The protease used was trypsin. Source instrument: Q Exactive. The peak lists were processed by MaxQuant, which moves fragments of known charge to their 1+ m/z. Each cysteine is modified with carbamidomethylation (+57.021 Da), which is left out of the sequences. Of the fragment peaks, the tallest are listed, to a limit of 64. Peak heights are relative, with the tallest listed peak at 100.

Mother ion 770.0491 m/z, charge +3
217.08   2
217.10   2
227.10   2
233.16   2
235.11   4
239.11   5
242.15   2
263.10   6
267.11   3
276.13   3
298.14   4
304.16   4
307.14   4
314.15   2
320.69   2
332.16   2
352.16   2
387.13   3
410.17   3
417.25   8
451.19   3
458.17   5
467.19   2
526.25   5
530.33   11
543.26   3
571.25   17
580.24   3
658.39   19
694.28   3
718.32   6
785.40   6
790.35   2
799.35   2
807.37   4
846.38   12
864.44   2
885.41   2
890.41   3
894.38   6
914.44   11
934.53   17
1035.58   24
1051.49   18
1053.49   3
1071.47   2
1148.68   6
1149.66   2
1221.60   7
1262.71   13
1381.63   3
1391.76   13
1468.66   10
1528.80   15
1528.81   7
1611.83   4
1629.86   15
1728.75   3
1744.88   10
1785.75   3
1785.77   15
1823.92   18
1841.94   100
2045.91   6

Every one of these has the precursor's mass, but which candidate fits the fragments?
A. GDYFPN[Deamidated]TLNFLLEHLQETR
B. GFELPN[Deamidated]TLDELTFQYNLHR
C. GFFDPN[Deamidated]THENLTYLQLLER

Select C (GFFDPN[Deamidated]THENLTYLQLLER).

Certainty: very likely
Competing matches: GFFDPNTHENLTYLQLLER via the M+1 peak (long shot)
Peak assignments (first sequence):
m/z 217.08: internal N[Deamidated]T
m/z 235.11: internal FD-28
m/z 239.11: internal TH
m/z 242.15: internal LQ
m/z 263.10: internal FD
m/z 267.11: internal HE
m/z 304.16: y2
m/z 320.69: y5-18^2+
m/z 352.16: b3
m/z 410.17: internal FFD
m/z 417.25: y3
m/z 451.19: internal PN[Deamidated]TH
m/z 467.19: b4
m/z 530.33: y4
m/z 580.24: internal PN[Deamidated]THE
m/z 658.39: y5
m/z 694.28: internal PN[Deamidated]THEN
m/z 864.44: y14-17^2+
m/z 934.53: y7
m/z 1035.58: y8
m/z 1148.68: y9
m/z 1262.71: y10
m/z 1391.76: y11
m/z 1528.81: y12
m/z 1629.86: y13
m/z 1744.88: y14
m/z 1823.92: y15-18
m/z 1841.94: y15